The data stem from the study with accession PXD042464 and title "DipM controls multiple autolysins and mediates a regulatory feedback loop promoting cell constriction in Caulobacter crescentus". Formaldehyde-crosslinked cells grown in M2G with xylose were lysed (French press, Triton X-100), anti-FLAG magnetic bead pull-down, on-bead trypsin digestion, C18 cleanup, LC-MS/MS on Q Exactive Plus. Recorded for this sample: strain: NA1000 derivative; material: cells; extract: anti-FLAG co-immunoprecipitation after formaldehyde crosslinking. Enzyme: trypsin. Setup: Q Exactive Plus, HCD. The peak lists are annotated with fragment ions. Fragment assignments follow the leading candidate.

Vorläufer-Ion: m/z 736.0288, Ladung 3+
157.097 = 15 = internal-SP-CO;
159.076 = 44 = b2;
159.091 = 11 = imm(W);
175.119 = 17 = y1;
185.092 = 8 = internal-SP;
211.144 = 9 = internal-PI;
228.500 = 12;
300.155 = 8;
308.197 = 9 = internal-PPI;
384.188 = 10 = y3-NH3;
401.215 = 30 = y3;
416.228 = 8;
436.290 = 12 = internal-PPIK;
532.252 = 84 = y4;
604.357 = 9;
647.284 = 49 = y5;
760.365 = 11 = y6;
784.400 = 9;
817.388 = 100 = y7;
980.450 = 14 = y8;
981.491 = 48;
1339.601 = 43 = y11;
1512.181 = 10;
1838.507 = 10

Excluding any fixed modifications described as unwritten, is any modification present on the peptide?
Nope.

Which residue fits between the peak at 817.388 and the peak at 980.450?
Delta = 163.062; match: tyrosine (Y) (residue mass 163.063).

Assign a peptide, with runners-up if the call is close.
SASPPIKWPDFYGIDMPER, very high, 99%

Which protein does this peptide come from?
Amidophosphoribosyltransferase (purF, A0A0H3C8U0), residues 400 to 418.

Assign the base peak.
Identity of m/z 817.388: y7 - the last 7 residues (GIDMPER), charge 1+.

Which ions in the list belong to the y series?
y1, y3, y4, y5, y6, y7, y8 and y11.

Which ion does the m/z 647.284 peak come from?
At m/z 647.284 the ion is y5, which denotes the last 5 residues (DMPER), charge 1+.